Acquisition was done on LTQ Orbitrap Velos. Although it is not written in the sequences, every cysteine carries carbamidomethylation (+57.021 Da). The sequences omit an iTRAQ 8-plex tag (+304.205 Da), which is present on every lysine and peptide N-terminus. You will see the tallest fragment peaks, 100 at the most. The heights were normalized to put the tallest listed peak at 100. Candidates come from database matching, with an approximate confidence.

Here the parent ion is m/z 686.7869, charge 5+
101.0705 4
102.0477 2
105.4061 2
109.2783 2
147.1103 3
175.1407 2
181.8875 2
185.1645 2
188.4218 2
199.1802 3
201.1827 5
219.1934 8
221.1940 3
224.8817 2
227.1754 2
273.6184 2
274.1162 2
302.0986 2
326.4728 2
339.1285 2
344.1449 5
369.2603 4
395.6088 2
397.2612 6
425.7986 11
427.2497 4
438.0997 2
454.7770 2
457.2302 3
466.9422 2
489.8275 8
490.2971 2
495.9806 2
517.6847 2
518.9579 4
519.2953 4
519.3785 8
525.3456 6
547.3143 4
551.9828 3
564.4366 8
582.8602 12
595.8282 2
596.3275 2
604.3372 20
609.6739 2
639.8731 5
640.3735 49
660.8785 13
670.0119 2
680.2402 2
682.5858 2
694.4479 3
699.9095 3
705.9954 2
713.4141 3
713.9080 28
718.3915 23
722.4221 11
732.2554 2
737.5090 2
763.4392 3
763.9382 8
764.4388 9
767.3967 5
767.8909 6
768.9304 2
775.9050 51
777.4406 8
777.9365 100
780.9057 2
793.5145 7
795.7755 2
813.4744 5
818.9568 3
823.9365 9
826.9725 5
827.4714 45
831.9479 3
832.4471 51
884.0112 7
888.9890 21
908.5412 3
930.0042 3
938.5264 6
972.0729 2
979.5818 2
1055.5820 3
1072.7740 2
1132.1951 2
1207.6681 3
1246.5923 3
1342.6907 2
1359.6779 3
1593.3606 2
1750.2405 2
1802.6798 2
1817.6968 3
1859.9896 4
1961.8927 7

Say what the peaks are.
694.45: y3 +SKR; 793.51: y4 +V; 397.26: y4(2+); 908.54: y5 +D; 454.78: y5(2+); 979.58: y6 +A; 490.30: y6(2+); 547.31: y7(2+) +N; 1207.67: y8 +N; 604.34: y8(2+); 660.88: y9(2+) +I; 718.39: y10(2+) +D; 775.91: y11(2+) +D; 832.45: y12(2+) +L; 888.99: y13(2+) +L; 938.53: y14(2+) +V; 737.51: b1 +K; 369.26: b1(2+); 425.80: b2(2+) +I; 489.83: b3(2+) +Q; 525.35: b4(2+) +A; 582.86: b5(2+) +D; 640.37: b6(2+) +D; 713.91: b7(2+) +F; 777.94: b8(2+) +Q; 827.47: b9(2+) +V; 884.01: b10(2+) +L; 1055.58: b13(2+) +LDD; 595.83: y8-NH3(2+); 767.40: y11-NH3(2+); 823.94: y12-NH3(2+); 930.00: y14-NH3(2+); 768.93: b8-H2O(2+); 818.96: b9-NH3(2+); 199.18: int LL-CO; 227.18: int LL; 302.10: int ADD; 344.14: int LDD; 457.23: int LLDD; 101.07: imm. Q; 596.33: y8-NH3(2+) isotope; 767.89: y11-NH3(2+) isotope

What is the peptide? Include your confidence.
KIQADDFQVLLDDINNADVSKR
Estimated confidence: near certain

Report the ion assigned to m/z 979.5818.
m/z 979.5818 is identified as y6, representing the last 6 residues (ADVSKR), charge 1+.

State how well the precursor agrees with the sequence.
Against the calculated m/z of 686.7879, the error is -1.5 ppm.

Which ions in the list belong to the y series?
y3, y4, y5, y6, y7, y8, y9, y10, y11, y12, y13 and y14.

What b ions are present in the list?
b1, b2, b3, b4, b5, b6, b7, b8, b9, b10 and b13.